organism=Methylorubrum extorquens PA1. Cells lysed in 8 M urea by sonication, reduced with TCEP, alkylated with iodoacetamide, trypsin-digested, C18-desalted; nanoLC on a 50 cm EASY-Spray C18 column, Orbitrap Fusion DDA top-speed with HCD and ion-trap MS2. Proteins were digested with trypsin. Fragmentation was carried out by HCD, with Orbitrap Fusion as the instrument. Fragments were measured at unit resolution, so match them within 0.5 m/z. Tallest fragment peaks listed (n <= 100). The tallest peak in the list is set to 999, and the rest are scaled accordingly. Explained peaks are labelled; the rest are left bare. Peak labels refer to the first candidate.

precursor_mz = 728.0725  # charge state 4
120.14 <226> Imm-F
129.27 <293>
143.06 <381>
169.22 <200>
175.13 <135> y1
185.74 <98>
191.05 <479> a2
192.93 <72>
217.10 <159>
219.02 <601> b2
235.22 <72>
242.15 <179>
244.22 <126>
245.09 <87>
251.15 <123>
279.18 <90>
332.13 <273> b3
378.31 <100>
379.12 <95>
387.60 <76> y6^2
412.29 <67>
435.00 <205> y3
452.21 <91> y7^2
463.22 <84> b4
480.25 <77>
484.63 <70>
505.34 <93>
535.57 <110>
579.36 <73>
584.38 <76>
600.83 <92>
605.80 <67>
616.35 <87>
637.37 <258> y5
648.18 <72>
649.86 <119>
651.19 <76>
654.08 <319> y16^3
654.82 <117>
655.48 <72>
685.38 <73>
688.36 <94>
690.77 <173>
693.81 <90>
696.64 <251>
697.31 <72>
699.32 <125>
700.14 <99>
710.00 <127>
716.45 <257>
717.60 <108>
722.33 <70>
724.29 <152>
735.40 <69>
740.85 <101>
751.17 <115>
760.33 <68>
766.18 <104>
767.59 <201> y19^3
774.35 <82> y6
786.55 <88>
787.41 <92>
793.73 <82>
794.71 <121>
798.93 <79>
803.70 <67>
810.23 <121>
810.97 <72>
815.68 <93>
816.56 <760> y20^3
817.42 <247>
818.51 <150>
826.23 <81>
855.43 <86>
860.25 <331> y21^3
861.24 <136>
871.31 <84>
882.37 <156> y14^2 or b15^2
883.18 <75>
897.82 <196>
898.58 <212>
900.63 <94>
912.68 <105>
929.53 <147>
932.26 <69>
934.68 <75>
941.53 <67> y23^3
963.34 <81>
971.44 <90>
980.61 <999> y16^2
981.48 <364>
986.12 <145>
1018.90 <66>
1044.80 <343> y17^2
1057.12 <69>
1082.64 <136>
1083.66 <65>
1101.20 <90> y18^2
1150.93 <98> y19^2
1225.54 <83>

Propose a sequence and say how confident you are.
SMLMFVLKPVENEDEDEEHSDMER
How sure: very strong, 99%
Also possible: none close

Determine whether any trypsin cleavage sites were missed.
No.

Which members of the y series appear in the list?
y1, y3, y5, y6, y7, y16, y17, y18, y19, y20, y21 and y23.